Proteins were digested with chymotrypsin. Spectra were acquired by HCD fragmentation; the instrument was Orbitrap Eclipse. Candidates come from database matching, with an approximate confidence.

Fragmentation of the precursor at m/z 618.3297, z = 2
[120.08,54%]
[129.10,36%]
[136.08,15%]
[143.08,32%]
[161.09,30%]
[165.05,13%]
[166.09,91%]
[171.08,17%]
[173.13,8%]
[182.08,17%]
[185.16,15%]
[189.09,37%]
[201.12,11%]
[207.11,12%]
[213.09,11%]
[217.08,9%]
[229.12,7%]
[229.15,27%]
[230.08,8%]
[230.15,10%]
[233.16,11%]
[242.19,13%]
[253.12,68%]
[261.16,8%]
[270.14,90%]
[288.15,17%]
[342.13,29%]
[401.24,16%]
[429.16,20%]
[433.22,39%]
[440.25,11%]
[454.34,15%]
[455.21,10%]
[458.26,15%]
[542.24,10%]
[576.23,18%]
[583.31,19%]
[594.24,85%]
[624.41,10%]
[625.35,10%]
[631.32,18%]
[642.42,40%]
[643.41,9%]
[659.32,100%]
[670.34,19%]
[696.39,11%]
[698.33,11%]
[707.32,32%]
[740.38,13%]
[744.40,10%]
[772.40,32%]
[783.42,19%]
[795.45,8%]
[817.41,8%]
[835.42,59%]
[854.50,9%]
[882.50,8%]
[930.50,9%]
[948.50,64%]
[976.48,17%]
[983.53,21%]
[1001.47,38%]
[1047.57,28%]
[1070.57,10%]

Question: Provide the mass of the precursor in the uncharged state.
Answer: Subtract 1.00728 from the m/z and multiply the result by 2: 1234.645 Da.

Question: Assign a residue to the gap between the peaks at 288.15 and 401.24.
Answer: Between the peaks lies a gap of 113.09, matching leucine or isoleucine (L/I), for which the residue mass is 113.08.

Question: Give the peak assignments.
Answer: y1 166.09, y2 253.12, y5 594.24, y6 707.32, y7 835.42, y8 948.50, y9 1047.57, b2 189.09, b3 288.15, b4 401.24, b6 642.42, b8 854.50, b9 983.53, b10 1070.57, y5-H2O 576.23, y7-H2O 817.41, y8-H2O 930.50, b2-H2O 171.08, b3-H2O 270.14, b6-H2O 624.41, a2 161.09, int(TV-CO) 173.13, int(TV) 201.12, int(PD) 213.09, int(ES) 217.08, int(IK) 242.19, int(PDE) 342.13, int(PDES) 429.16, int(VIKL) 454.34, int(LPDE) 455.21, imm. F 120.08

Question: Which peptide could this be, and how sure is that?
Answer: STVIKLPDESF
Probability: 0.99
Not ruled out: -

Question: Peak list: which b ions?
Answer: b2, b3, b4, b6, b8, b9 and b10.

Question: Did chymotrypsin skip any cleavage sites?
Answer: No, none.